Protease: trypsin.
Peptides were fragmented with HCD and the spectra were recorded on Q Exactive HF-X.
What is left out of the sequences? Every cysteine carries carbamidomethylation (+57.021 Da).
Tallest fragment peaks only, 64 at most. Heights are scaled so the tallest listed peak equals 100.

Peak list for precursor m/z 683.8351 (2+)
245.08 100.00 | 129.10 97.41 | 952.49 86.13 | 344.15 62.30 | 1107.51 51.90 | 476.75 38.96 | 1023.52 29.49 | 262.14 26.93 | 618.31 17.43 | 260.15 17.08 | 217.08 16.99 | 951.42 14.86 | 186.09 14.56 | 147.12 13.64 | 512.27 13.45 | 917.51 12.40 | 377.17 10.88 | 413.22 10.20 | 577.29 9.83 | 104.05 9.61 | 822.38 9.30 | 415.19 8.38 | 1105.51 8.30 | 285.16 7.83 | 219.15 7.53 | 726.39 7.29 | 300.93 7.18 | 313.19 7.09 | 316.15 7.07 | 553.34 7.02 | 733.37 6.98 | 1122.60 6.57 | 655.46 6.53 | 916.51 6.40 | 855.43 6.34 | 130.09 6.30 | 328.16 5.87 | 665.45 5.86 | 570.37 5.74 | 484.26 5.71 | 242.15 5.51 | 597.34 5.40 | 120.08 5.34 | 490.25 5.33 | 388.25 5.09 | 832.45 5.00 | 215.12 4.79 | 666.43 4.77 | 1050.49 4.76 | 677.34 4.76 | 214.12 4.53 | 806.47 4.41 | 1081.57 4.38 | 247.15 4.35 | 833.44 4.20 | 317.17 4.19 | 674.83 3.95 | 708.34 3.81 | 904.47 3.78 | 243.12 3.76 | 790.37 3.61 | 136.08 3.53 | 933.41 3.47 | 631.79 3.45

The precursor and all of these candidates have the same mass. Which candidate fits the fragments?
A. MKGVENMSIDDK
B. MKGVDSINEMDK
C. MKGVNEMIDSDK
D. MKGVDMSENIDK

MKGVENMSIDDK, choice A.

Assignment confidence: probable, 90%
Fragment annotation: 147.12 y1 | 262.14 y2 | 377.17 y3 | 490.25 y4 | 577.29 y5 | 708.34 y6 | 822.38 y7 | 951.42 y8 | 1050.49 y9 | 1107.51 y10 | 618.31 y11++ | 260.15 b2 | 317.17 b3 | 790.37 b7 | 1105.51 b10 | 129.10 y1-H2O | 130.09 y1-NH3 | 933.41 y8-H2O | 243.12 b2-NH3 | 674.83 p-H2O++ | 316.15 int. SID | 344.15 int. IDD | 104.05 imm M